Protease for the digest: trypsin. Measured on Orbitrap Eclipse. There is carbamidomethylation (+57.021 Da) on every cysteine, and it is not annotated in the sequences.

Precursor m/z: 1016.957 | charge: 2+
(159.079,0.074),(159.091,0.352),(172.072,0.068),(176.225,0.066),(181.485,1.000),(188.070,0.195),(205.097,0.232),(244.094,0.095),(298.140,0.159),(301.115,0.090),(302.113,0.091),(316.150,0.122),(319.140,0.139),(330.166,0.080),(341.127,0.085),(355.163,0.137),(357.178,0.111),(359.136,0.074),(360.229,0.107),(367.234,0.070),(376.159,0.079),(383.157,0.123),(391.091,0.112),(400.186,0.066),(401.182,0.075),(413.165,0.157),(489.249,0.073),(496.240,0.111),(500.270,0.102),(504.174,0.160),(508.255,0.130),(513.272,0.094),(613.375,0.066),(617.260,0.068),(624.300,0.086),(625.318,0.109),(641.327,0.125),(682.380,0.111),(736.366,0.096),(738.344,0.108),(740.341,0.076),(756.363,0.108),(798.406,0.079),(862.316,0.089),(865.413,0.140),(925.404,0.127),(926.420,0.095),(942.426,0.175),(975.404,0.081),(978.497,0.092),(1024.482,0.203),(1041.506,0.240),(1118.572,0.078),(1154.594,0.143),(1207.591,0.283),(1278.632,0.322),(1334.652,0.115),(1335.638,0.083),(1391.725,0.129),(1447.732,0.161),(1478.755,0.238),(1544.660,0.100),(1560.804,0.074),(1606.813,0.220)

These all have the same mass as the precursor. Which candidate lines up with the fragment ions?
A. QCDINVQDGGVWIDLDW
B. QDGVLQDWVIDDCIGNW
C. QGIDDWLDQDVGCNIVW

The answer is B, QDGVLQDWVIDDCIGNW. The counts of b and y ions that match are 1 for A, 14 for B and 1 for C.

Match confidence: near certain
Assigned peaks: {"imm. W": 159.091, "b9": 1041.506, "y1": 205.097, "b9-NH3": 1024.482, "b8": 942.426, "b10": 1154.594, "y2": 319.140, "b8-NH3": 925.404, "b6": 641.327, "b4-NH3": 383.157, "internal DDC": 391.091, "internal LQD": 357.178, "b5-NH3": 496.240, "b7-H2O": 738.344, "b7": 756.363, "b13": 1544.660, "b2": 244.094, "b5": 513.272, "y2-NH3": 302.113, "b3": 301.115, "y7-NH3": 862.316, "b6-NH3": 624.300, "y8-NH3": 975.404, "y3": 376.159, "internal DWV": 401.182, "y3-NH3": 359.136, "y4": 489.249, "b4": 400.186}